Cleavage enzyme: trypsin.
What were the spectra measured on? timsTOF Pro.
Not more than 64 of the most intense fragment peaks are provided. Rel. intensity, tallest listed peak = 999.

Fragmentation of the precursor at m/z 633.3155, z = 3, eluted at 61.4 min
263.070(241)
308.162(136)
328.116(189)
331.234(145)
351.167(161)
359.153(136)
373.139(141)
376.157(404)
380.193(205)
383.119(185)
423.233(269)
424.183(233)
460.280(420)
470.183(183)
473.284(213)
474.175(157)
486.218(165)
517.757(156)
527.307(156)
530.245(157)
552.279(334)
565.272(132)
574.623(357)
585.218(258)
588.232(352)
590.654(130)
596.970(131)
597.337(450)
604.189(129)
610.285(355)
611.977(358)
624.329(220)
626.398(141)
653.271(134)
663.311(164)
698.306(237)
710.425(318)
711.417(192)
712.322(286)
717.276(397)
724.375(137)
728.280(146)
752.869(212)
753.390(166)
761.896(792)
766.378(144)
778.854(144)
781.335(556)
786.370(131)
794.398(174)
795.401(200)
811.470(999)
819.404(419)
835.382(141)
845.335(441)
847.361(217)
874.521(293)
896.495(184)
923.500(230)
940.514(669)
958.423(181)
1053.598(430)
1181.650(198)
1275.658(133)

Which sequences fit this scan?
IM[Oxidation]DPDEQLETLHEALK (very strong, 99%)

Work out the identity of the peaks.
263.070 [internal M[Oxidation]D]; 328.116 [internal DPD]; 331.234 [y3]; 373.139 [internal DEQ]; 376.157 [b3]; 380.193 [internal LHE]; 460.280 [y4]; 486.218 [internal DEQL]; 527.307 [y9++]; 588.232 [b5]; 597.337 [y5]; 710.425 [y6]; 712.322 [internal PDEQLE]; 717.276 [b6]; 753.390 [y13-NH3++]; 761.896 [y13++]; 781.335 [b7-CH4SO]; 811.470 [y7]; 819.404 [y14++]; 845.335 [b7]; 923.500 [y8-NH3]; 940.514 [y8]; 958.423 [b8]; 1053.598 [y9]; 1181.650 [y10]